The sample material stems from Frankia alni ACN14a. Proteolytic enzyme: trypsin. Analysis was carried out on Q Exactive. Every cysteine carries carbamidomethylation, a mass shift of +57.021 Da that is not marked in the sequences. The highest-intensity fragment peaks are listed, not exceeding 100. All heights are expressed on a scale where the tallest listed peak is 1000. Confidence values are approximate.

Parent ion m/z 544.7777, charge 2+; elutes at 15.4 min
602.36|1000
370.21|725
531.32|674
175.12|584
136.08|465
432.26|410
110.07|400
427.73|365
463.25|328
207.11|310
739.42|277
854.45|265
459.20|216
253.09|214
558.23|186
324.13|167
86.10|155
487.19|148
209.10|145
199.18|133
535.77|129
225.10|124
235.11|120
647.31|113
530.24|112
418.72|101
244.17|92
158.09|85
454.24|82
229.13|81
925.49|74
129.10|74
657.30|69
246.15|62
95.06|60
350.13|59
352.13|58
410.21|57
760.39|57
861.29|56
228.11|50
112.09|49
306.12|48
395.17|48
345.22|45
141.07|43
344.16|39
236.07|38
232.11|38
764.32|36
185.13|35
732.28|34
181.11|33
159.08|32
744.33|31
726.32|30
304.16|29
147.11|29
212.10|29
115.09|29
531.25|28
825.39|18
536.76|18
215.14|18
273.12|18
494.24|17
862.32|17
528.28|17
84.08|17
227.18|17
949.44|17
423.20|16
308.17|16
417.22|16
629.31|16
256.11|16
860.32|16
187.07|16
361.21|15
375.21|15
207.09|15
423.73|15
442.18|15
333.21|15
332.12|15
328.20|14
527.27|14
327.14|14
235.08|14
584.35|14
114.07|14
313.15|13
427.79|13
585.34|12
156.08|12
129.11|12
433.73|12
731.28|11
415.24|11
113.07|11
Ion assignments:
* 175.12 = y1 +R
* 246.15 = y2 +A
* 345.22 = y3 +V
* 432.26 = y4 +S
* 531.32 = y5 +V
* 602.36 = y6 +A
* 739.42 = y7 +H
* 370.21 = y7²⁺
* 854.45 = y8 +D
* 427.73 = y8²⁺
* 925.49 = y9 +A
* 463.25 = y9²⁺
* 235.11 = b2 +YA
* 350.13 = b3 +D
* 487.19 = b4 +H
* 558.23 = b5 +A
* 657.30 = b6 +V
* 744.33 = b7 +S
* 158.09 = y1-NH3
* 229.13 = y2-NH3
* 328.20 = y3-NH3
* 584.35 = y6-H2O
* 585.34 = y6-NH3
* 361.21 = y7-H2O²⁺
* 418.72 = y8-H2O²⁺
* 454.24 = y9-H2O²⁺
* 332.12 = b3-H2O
* 726.32 = b7-H2O
* 825.39 = b8-H2O
* 207.11 = a2
* 459.20 = a4
* 530.24 = a5
* 629.31 = a6
* 535.77 = prec-H2O²⁺
* 159.08 = AD-CO internal
* 181.11 = HA-CO internal
* 187.07 = AD internal
* 209.10 = HA internal
* 225.10 = DH-CO internal
* 253.09 = DH internal
* 308.17 = HAV internal
* 324.13 = ADH internal
* 395.17 = ADHA internal
* 110.07 = H immonium
* 112.09 = R-NH3 immonium
* 129.11 = R immonium
* 136.08 = Y immonium
Suggested sequence: YADHAVSVAR [99%]
Modified residues: none; Calculated mass: 1087.5411 Da; Precursor error: -0.2 ppm; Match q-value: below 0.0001; Neutral mass: 1087.541 Da; Residues whose order the peaks leave open: none